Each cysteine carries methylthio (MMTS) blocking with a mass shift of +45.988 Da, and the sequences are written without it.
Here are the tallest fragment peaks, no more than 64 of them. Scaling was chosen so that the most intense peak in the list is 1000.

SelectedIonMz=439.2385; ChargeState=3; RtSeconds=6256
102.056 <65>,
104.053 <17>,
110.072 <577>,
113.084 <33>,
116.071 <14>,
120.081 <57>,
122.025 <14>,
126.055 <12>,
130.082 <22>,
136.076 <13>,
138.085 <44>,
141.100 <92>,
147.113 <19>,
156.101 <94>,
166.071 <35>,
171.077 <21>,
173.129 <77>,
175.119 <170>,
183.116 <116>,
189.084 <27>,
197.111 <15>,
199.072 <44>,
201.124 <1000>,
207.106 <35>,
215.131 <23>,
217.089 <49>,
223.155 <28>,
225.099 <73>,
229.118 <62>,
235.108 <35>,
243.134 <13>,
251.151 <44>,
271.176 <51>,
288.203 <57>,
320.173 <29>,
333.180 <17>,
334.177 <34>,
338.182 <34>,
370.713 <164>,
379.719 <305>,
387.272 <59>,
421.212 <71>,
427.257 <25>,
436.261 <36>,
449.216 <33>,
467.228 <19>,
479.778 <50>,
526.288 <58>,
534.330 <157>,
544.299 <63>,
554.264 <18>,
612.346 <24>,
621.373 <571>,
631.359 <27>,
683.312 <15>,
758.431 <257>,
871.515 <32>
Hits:
#1 DLESLHSFVLR	99%
Mods: none; Chemical formula: C59H94N16O18; Calculated mass: 1314.6932 Da; Mass error: +0.4 ppm; Intensity explained: 76%; Bonds covered: 8 of 10; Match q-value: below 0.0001; Observed mass: 1314.694 Da; Stretches of unproven order: D1-L2, S7-F8
Marked peaks:
ion	m/z
E immonium	102.056
H immonium	110.072
F immonium	120.081
y1	175.119
a2	201.124
int LH-CO	223.155
int HS	225.099
b2	229.118
int SF	235.108
int LE	243.134
int LH	251.151
y2-NH3	271.176
y2	288.203
int SLH-H2O	320.173
int SFV	334.177
int SLH	338.182
y6-H2O 2+	370.713
y6 2+	379.719
y3	387.272
y7-H2O 2+	427.257
y7 2+	436.261
int ESLH	467.228
y8 2+	479.778
y9 2+	544.299
y5	621.373
y6	758.431
y7	871.515

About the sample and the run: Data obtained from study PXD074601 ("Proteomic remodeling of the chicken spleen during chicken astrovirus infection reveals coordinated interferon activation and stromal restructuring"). This sample is of Gallus gallus origin. The sample: strain: specific-pathogen-free White Leghorn; material: spleen; time: 4 days post-infection. Peptides were generated by digestion with trypsin. Analysis was carried out on Q Exactive.